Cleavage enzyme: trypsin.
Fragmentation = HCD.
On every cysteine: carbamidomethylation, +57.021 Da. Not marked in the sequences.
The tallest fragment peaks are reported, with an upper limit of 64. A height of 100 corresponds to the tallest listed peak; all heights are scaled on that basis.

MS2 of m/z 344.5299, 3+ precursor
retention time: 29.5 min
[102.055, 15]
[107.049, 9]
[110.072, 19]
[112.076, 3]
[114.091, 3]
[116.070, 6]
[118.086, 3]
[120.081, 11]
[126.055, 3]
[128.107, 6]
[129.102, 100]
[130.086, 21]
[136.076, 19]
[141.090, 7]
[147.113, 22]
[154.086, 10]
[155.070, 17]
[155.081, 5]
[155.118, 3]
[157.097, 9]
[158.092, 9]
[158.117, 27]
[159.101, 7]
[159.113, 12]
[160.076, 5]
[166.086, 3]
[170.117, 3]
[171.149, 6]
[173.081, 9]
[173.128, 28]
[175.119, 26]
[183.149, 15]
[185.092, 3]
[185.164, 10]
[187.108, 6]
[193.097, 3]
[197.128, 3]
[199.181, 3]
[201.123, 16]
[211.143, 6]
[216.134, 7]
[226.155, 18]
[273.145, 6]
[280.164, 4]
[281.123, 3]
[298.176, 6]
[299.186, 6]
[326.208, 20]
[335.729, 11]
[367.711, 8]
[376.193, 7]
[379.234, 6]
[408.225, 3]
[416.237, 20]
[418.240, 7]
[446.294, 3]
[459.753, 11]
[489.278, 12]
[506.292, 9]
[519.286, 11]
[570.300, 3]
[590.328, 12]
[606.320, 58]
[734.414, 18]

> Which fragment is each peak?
{"y1": 175.119, "y4": 418.240, "y5": 519.286, "y6": 606.320, "y7": 734.414, "y7 2+": 367.711, "y8 2+": 416.237, "y9 2+": 459.753, "b2": 201.123, "b3": 298.176, "y1-NH3": 158.092, "b3-H2O": 280.164, "a2": 173.128}

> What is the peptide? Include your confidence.
ISPKSTGSVR
Conf.: 90%
Other possibilities: none found

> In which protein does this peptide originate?
ATP-binding cassette sub-family E member 1 (ABCE1, P61221), residues 416 to 425.

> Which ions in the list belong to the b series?
b2 and b3.